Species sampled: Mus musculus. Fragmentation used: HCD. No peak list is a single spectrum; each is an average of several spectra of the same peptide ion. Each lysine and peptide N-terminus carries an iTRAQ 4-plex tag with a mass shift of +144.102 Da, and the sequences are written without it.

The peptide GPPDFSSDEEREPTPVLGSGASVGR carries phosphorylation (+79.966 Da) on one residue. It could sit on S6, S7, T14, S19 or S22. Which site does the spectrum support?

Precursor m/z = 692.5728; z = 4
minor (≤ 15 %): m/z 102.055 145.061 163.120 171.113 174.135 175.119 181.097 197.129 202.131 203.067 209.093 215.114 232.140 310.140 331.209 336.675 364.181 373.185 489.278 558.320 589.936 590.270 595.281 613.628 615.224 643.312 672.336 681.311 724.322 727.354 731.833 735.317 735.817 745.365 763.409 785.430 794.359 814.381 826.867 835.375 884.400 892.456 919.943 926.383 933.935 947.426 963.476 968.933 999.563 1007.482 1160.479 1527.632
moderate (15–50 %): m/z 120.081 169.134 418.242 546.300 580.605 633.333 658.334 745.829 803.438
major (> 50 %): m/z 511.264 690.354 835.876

y7 at 633.333, y8 at 690.354 and y9 at 803.438: consistent with T14, not with S19. The evidence from b11²⁺ at 681.311, b12²⁺ at 745.829 and b8 at 947.426 fits T14 and not S7. The observation of b6 at 745.365, b12²⁺ at 745.829 and b8 at 947.426 is consistent with T14 and inconsistent with S6. The modification lies on T14, hence GPPDFSSDEEREPT[Phospho]PVLGSGASVGR.

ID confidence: 99%
Ions assigned: immonium E (102.055), immonium F (120.081), int. GS (145.061), int. PV-CO (169.134), int. LG (171.113), a1 (174.135), y1 (175.119), int. PV (197.129), b1 (202.131), int. SD (203.067), y2-NH3 (215.114), y2 (232.140), int. PPD (310.140), y3 (331.209), y8-H2O²⁺ (336.675), y4 (418.242), y5 (489.278), b4 (511.264), y6 (546.300), y7 (633.333), b5 (658.334), b11²⁺ (681.311), y8 (690.354), b6-H2O (727.354), b6 (745.365), b12²⁺ (745.829), y9-H2O (785.430), b13²⁺ (794.359), y9 (803.438), b7-H2O (814.381), b14-H3PO4²⁺ (835.876), b15-H3PO4²⁺ (884.400), b16-H3PO4²⁺ (933.935), b8 (947.426), y11 (999.563)